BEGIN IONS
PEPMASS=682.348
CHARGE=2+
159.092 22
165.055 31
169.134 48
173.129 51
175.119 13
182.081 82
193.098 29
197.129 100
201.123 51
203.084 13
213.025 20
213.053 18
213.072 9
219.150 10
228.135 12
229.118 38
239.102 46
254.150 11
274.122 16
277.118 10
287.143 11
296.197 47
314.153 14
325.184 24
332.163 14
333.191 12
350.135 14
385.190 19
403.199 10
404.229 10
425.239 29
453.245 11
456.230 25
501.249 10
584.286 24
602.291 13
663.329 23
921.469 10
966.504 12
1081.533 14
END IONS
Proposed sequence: SIMAAAGVPVVEGY [0.99]
Intensity explained: 54%; Backbone bonds with an ion: 7 of 13; From protein: Methylcrotonoyl-CoA carboxylase subunit alpha, mitochondrial (MCCC1, Q96RQ3); Residues: 168-181; Residues the ladder does not order: S1-I2, A5-G7, P9-E12
Peak annotations:
182.08,y1
239.10,y2
663.33,y6
201.12,b2
332.16,b3
403.20,b4
602.29,b7
350.14,y3-H2O
314.15,b3-H2O
385.19,b4-H2O
456.23,b5-H2O
584.29,b7-H2O
173.13,a2
228.14,internal AGV
254.15,internal GVP
274.12,internal MAA
296.20,internal VPV
325.18,internal AGVP
425.24,internal PVVE

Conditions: The analysed material came from Homo sapiens. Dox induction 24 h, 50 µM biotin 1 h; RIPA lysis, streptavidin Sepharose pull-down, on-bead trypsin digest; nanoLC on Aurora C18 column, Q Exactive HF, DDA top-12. The sample: material: cells; extract: streptavidin pull-down of biotinylated proteins. Enzymatic digestion was performed using trypsin. Acquired on Q Exactive HF. Fragment peaks have been charge-reduced to 1+ wherever their charge could be determined.